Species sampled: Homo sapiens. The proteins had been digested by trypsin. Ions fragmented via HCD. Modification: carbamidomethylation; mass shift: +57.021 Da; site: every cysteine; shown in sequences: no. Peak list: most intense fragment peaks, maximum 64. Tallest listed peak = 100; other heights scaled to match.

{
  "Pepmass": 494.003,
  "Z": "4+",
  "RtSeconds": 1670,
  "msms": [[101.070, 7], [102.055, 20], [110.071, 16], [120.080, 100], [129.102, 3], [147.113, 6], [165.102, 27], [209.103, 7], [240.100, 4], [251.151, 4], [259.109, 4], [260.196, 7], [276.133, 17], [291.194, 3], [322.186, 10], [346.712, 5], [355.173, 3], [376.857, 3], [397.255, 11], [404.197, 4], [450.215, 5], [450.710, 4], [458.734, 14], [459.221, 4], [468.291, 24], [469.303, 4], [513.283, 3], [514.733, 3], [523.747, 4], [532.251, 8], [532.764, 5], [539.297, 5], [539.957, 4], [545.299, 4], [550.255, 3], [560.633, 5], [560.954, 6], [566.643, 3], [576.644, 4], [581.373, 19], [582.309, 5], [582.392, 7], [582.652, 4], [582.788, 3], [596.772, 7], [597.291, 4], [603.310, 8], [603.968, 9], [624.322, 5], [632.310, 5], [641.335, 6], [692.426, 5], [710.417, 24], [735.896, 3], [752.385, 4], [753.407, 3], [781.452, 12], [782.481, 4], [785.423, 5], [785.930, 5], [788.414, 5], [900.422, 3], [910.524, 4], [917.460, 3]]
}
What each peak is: 101.070 -> Imm-Q, 102.055 -> Imm-E, 110.071 -> Imm-H, 120.080 -> Imm-F, 129.102 -> y(1)-H2O, 147.113 -> y(1), 209.103 -> internal-AH, 251.151 -> internal-HL, 259.109 -> b(2)-NH3, 260.196 -> y(2), 276.133 -> b(2), 291.194 -> y(5)^2, 322.186 -> internal-IAH, 397.255 -> y(3), 458.734 -> b(7)^2, 468.291 -> y(4), 532.251 -> b(8)^2, 581.373 -> y(5), 596.772 -> b(9)^2, 710.417 -> y(6), 781.452 -> y(7)
Suggested sequence: FQQVREQM(ox)EAEIAHLK
Assignment confidence: 0.99
Molecular formula: C85H137N25O27S; Calculated monoisotopic mass: 1971.9836 Da; Bond coverage: 10 of 15; Organism: Homo sapiens; Stretches of unproven order: F1-Q2, Q3-Q7